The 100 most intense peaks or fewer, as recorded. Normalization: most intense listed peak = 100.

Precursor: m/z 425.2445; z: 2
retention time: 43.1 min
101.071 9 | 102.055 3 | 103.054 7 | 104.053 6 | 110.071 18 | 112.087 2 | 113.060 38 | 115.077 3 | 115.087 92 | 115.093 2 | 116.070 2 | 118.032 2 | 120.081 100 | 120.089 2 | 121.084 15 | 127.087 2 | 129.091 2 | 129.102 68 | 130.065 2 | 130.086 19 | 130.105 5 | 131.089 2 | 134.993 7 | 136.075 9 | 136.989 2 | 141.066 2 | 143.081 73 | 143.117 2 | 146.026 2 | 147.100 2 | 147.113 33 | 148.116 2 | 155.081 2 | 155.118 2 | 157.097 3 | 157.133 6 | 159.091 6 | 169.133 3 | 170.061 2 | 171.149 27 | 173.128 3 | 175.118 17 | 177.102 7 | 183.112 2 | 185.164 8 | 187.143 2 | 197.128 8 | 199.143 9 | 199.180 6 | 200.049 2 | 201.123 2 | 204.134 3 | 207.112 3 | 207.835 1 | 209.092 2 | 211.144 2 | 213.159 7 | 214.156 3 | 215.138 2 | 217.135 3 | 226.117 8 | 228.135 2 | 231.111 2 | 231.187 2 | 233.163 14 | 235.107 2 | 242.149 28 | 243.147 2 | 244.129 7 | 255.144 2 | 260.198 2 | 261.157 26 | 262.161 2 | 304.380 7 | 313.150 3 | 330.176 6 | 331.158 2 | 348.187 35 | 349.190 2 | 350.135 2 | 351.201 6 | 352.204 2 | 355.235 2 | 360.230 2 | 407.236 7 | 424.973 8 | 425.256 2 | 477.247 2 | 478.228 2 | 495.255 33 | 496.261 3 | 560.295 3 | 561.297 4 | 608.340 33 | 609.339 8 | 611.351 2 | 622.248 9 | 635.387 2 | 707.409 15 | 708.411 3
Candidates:
1. [Carbamyl]-VVLFSNK [very likely, 90%]
Modifications: carbamylation on the N-terminus | Molecular formula: C39H64N10O11 | Calculated mass: 848.4756 Da | Explained intensity: 66% | Protein: FACT complex subunit (PCOR1329_LOCUS72077, A0ABN9WZM5) | Residues whose order the peaks leave open: none
Peak annotations:
* 115.09 = a(1)
* 120.08 = immonium F
* 121.08 = immonium F M+1
* 129.10 = y(1)-18
* 130.09 = y(1)-17
* 130.11 = y(1)-18 M+1
* 131.09 = y(1)-17 M+1
* 143.08 = b(1)
* 147.11 = y(1)
* 148.12 = y(1) M+1
* 185.16 = int(VL-28)
* 207.11 = int(FS-28)
* 213.16 = int(VL)
* 214.16 = a(2)
* 235.11 = int(FS)
* 242.15 = b(2)
* 243.15 = y(2)-18
* 244.13 = y(2)-17
* 261.16 = y(2)
* 262.16 = y(2) M+1
* 330.18 = y(3)-18
* 331.16 = y(3)-17
* 348.19 = y(3)
* 349.19 = y(3) M+1
* 355.24 = b(3)
* 360.23 = int(VLF)
* 477.25 = y(4)-18
* 478.23 = y(4)-17
* 495.26 = y(4)
* 496.26 = y(4) M+1
* 608.34 = y(5)
* 609.34 = y(5) M+1
* 707.41 = y(6)
* 708.41 = y(6) M+1

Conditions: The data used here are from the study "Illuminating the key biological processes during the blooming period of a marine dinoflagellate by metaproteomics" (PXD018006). The sample analysed here came from Prorocentrum donghaiense. The sample: material: cells (field phytoplankton); setting: coastal sea, dinoflagellate bloom area; extract: tryptic peptides, high-pH reversed-phase fraction. The proteins had been digested by trypsin. The mass spectrometer used was Q Exactive HF, with HCD as the fragmentation method.